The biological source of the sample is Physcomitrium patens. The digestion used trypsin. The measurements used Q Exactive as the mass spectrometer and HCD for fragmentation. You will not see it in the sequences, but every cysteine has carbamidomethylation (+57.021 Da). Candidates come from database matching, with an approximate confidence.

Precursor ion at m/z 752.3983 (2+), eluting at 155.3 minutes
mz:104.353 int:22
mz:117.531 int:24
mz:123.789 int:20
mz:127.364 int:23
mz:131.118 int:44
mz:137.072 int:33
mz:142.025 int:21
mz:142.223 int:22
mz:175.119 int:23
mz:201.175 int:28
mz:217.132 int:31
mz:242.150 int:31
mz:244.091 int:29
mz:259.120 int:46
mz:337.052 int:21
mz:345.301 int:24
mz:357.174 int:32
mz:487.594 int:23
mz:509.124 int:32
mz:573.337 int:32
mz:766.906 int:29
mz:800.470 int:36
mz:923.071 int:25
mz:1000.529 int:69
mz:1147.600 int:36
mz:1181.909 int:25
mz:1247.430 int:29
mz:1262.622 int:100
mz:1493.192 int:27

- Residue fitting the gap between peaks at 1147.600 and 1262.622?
  The gap equals 115.022 and corresponds to aspartate (D), which has a residue mass of 115.027.

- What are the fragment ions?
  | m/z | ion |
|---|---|
| 175.119 | y1 |
| 242.150 | b2 |
| 357.174 | b3 |
| 573.337 | y5 |
| 800.470 | y7 |
| 1000.529 | y9 |
| 1147.600 | y10 |
| 1262.622 | y11 |

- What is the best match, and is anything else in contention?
  IQDFAENLGEVLR
Confidence: 99%